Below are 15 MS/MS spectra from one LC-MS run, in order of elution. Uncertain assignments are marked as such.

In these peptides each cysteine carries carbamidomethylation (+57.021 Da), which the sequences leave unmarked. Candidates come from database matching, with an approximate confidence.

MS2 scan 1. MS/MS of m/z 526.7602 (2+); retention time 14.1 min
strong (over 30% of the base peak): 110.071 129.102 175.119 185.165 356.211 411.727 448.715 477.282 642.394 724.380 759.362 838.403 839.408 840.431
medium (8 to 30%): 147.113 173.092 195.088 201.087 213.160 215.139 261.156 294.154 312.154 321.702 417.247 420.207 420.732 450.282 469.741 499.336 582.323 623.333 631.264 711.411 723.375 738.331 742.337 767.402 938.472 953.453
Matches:
1) VGHFDTLNK plus a sodium ion in place of a proton (+21.982 Da), site not determined: 0.90
Fragment ions: 110.07 = Imm-H; 129.10 = a(2); 147.11 = y(1); 261.16 = y(2); 294.15 = b(3); 448.72 = y(7) 2+; 742.34 = y(6)-NH3; 759.36 = y(6); 953.45 = y(8)

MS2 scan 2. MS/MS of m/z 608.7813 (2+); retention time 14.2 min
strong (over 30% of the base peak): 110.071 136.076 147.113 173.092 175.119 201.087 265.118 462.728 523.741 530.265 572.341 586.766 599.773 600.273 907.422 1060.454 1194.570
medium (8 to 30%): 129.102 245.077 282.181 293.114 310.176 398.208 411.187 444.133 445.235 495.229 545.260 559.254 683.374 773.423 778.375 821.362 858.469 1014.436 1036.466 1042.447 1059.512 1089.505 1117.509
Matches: no reliable match

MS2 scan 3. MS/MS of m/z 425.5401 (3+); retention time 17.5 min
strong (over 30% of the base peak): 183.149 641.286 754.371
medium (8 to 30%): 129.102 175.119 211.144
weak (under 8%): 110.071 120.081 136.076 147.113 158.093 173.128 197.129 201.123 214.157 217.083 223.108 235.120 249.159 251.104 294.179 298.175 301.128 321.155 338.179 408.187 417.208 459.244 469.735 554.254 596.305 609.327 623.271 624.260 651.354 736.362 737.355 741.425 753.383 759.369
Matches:
1) IADSEYHHFR: 0.55
2) other: 0.45
Fragment ions: 110.07 = Imm-H; 120.08 = Imm-F; 136.08 = Imm-Y; 158.09 = y(1)-NH3; 175.12 = y(1); 459.24 = y(3); 596.31 = y(4); 759.37 = y(5)

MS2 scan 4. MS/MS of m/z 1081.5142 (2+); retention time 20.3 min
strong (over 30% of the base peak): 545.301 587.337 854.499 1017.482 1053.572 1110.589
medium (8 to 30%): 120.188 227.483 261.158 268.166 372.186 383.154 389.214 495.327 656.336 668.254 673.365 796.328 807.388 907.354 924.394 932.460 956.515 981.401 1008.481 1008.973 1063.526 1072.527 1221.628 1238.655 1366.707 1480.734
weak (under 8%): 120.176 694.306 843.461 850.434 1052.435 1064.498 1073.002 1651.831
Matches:
1) GAP(ox)GPDGNNGAQGPP(ox)GLQGVQGGK: 0.70
2) other: 0.30
Fragment ions: 261.16 = y(3); 372.19 = y(4)-NH3; 383.15 = internal P(ox)GPD; 389.21 = y(4); 545.30 = y(6); 656.34 = y(7)-NH3; 673.37 = y(7); 796.33 = b(9); 843.46 = y(9); 907.35 = b(11)-NH3; 924.39 = b(11); 932.46 = y(20) 2+; 956.52 = y(10); 1008.48 = y(22)-H2O 2+; 1008.97 = y(22)-NH3 2+; 1017.48 = y(22) 2+; 1052.44 = b(12); 1053.57 = y(11); 1072.53 = precursor-H2O 2+; 1073.00 = precursor-NH3 2+; 1110.59 = y(12); 1221.63 = y(13)-NH3; 1238.66 = y(13); 1366.71 = y(15); 1480.73 = y(16); 1651.83 = y(18)

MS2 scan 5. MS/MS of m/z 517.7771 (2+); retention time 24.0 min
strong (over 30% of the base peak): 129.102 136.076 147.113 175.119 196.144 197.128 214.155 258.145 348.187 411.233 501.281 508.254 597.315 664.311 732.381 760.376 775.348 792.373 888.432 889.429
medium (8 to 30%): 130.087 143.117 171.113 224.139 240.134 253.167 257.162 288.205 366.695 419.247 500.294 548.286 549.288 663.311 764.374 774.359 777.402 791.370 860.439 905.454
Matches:
1) (+26)-IRDWYQK: 0.35
2) other: 0.65
Fragment ions: 129.10 = y(1)-H2O; 130.09 = y(1)-NH3; 136.08 = Imm-Y; 147.11 = y(1); 257.16 = y(2)-H2O; 258.15 = y(2)-NH3; 411.23 = b(3); 597.32 = b(4); 732.38 = a(5); 760.38 = b(5); 860.44 = a(6); 888.43 = b(6); 889.43 = b(6) M+1

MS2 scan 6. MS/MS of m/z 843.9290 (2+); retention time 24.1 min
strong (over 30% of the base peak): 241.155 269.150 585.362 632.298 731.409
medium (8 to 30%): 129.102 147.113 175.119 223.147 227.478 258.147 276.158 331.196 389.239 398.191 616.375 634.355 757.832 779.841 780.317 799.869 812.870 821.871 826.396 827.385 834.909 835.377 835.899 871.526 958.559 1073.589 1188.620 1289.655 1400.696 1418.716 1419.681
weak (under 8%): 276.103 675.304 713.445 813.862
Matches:
1) (+26)-ELETDDSASKPVLEK: 0.85
2) other: 0.15
Calculated mass: 1685.8360 Da; Precursor mass error: +4.4 ppm; Matched intensity: 57%; Residues the ladder does not order: E1-L2, A8-S9, P11-V12
Fragment ions: 129.10 = y(1)-H2O; 147.11 = y(1); 241.16 = a(2); 258.15 = y(2)-H2O; 269.15 = b(2); 276.16 = y(2); 389.24 = y(3); 398.19 = b(3); 585.36 = y(5); 713.45 = y(6); 834.91 = precursor-H2O 2+; 871.53 = y(8); 958.56 = y(9); 1073.59 = y(10); 1188.62 = y(11); 1289.66 = y(12); 1400.70 = y(13)-H2O; 1418.72 = y(13)

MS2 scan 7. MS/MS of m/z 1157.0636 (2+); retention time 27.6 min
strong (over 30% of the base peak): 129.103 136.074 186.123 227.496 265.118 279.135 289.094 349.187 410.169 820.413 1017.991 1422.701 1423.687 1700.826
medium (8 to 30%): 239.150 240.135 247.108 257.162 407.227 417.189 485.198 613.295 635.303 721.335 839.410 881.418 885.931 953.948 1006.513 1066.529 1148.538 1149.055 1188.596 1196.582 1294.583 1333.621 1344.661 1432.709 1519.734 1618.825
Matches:
1) YTYGKPMQGVAHVSVCQKPY: 0.99
Calculated mass: 2312.1082 Da; Precursor mass error: +1.9 ppm; Matched intensity: 65%; Residues the ladder does not order: Y1-T2, Y3-G4, P6-Q8, G9-V10, C16-Q17
Fragment ions: 136.07 = Imm-Y; 186.12 = internal GK; 247.11 = b(2)-H2O; 257.16 = internal QK; 265.12 = b(2); 279.14 = y(2); 289.09 = internal CQ; 349.19 = internal YGK; 407.23 = y(3); 410.17 = b(3)-H2O; 417.19 = internal CQK; 485.20 = b(4); 613.30 = b(5); 881.42 = y(7); 953.95 = b(17) 2+; 1017.99 = b(18) 2+; 1066.53 = b(19) 2+; 1148.54 = precursor-NH3 2+; 1188.60 = y(10); 1196.58 = b(11); 1333.62 = b(12); 1344.66 = y(12); 1432.71 = b(13); 1519.73 = b(14); 1618.83 = b(15); 1700.83 = y(15)

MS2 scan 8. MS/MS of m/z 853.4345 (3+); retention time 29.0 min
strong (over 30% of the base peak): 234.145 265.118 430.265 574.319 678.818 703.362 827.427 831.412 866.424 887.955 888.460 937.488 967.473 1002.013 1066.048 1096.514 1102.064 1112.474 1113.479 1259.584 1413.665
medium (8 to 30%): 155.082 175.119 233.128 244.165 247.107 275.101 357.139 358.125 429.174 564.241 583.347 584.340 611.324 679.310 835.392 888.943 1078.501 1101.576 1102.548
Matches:
1) AGPEAQEVLPVEDSRPGAASPPPER at M+2: 0.90
Calculated mass: 2555.2616 Da; Matched intensity: 25%; Residues the ladder does not order: A1-E4, P10-D13, S14-E24
Fragment ions: 175.12 = y(1); 611.32 = y(12) 2+; 831.41 = y(16) 2+; 887.96 = y(17) 2+; 888.46 = y(17) 2+ M+1; 937.49 = y(18) 2+; 1002.01 = y(19) 2+; 1066.05 = y(20) 2+; 1101.58 = y(21) 2+

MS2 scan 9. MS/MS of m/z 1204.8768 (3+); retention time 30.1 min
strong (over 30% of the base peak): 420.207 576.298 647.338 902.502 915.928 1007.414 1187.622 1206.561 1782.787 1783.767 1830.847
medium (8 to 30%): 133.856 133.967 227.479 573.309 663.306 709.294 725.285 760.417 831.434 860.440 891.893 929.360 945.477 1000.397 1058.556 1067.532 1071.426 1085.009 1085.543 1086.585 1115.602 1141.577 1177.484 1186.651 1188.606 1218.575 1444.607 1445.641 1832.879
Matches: unknown

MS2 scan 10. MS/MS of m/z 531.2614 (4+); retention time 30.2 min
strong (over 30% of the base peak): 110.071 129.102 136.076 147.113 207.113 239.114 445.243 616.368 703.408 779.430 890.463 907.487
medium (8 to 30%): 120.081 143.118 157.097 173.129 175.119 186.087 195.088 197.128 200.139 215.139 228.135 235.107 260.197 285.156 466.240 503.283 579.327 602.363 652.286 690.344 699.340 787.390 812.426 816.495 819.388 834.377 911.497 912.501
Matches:
1) YAVNTHCHADHITGSGLLR: 0.90
Calculated mass: 2121.0174 Da; Precursor mass error: -0.4 ppm; Matched intensity: 34%; Residues the ladder does not order: Y1-A2, V3-T5, H6-H11, G14-L18
Fragment ions: 110.07 = Imm-H; 136.08 = Imm-Y; 175.12 = y(1); 207.11 = a(2); 235.11 = b(2); 285.16 = internal AVN; 602.36 = y(6); 703.41 = y(7); 787.39 = y(14) 2+; 816.50 = y(8)

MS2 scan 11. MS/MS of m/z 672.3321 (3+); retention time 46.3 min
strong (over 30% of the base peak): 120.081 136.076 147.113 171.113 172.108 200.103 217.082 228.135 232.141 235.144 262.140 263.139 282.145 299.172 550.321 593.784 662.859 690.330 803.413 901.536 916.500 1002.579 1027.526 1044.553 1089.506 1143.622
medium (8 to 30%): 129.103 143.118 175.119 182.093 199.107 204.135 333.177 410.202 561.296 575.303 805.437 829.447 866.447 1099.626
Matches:
1) SPPSVTLFPPSTEELNGN(deam)K: 0.35
2) SPPSVTLFPPSTEELN(deam)GNK: 0.30
3) other: 0.35
The fragments leave the site open.
Fragment ions (top candidate): 120.08 = Imm-F; 129.10 = y(1)-H2O; 147.11 = y(1); 262.14 = y(2); 282.15 = b(3); 593.78 = y(11) 2+; 829.45 = b(8); 1089.51 = y(10)

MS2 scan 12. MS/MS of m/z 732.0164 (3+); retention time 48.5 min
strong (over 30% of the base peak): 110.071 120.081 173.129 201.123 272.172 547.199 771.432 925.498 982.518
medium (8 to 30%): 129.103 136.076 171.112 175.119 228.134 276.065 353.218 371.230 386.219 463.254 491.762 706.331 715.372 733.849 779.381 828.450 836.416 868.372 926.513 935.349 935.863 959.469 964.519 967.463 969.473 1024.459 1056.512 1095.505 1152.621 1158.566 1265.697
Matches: unidentified

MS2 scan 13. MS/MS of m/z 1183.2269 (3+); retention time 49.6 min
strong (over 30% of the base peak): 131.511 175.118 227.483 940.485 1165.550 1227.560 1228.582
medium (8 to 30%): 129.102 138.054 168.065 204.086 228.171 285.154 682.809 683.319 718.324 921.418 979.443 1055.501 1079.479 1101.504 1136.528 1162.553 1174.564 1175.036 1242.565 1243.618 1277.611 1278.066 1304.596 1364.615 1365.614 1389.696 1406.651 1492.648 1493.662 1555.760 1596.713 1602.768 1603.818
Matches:
1) VKQESYEKAN(deam)VIVTDWYGAHGDDPYTLQYR at M+1: 0.85
2) other: 0.15
Calculated mass: 3545.6739 Da; Matched intensity: 46%; Residues the ladder does not order: V1-K2, Q3-Y6, E7-K8, N10-V11, I12-D15, W16-Y17, G21-D22, P24-Y29
Fragment ions: 175.12 = y(1); 228.17 = b(2); 682.81 = y(11) 2+; 718.32 = y(12) 2+; 921.42 = y(15) 2+; 940.49 = y(7); 1055.50 = y(8); 1227.56 = y(10); 1242.57 = y(21) 2+; 1277.61 = b(11); 1278.07 = y(22) 2+; 1364.62 = y(11); 1365.61 = y(11) M+1; 1406.65 = y(24) 2+; 1492.65 = y(13); 1493.66 = y(13) M+1; 1596.71 = b(28)-NH3 2+

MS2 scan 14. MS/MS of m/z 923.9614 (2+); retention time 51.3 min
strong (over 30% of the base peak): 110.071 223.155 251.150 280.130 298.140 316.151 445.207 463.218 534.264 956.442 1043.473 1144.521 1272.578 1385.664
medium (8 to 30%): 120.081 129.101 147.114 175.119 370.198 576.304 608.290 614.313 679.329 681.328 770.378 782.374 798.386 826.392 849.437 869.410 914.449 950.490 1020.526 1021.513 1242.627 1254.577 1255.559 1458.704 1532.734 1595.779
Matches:
1) HLHSEGFLVFAGCLMK at M+1: 0.90
Calculated mass: 1844.9066 Da; Matched intensity: 28%; Residues the ladder does not order: H1-L2, S4-E5, G6-V9, G12-M15
Fragment ions: 110.07 = Imm-H; 120.08 = Imm-F; 129.10 = y(1)-H2O; 147.11 = y(1); 223.16 = a(2); 251.15 = b(2); 370.20 = b(3)-H2O; 608.29 = y(5); 679.33 = y(6); 798.39 = y(14) 2+; 826.39 = y(7); 914.45 = precursor-H2O 2+; 1020.53 = b(9); 1021.51 = y(9)-NH3; 1242.63 = y(11); 1458.70 = y(13); 1595.78 = y(14)

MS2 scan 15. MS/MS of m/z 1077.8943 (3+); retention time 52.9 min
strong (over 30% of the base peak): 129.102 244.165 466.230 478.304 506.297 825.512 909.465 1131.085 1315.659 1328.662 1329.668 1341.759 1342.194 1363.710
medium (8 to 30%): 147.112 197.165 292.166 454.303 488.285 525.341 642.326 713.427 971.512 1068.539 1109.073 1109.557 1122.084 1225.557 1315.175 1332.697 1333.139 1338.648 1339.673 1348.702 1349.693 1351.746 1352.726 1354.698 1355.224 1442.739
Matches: no reliable match

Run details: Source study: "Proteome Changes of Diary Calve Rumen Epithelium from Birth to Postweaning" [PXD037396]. The material is from Bos taurus. The study follows how the rumen epithelium of dairy calves changes in protein make-up from birth to after weaning. Male Holstein calves were sampled at day 0, 30, 60 and 90 of age, five per age. Their rumen epithelium was profiled by label-free shotgun proteomics. The sample: strain: Holstein; material: rumen epithelium. The digesting enzyme was trypsin. Data were collected with HCD fragmentation on Q Exactive HF.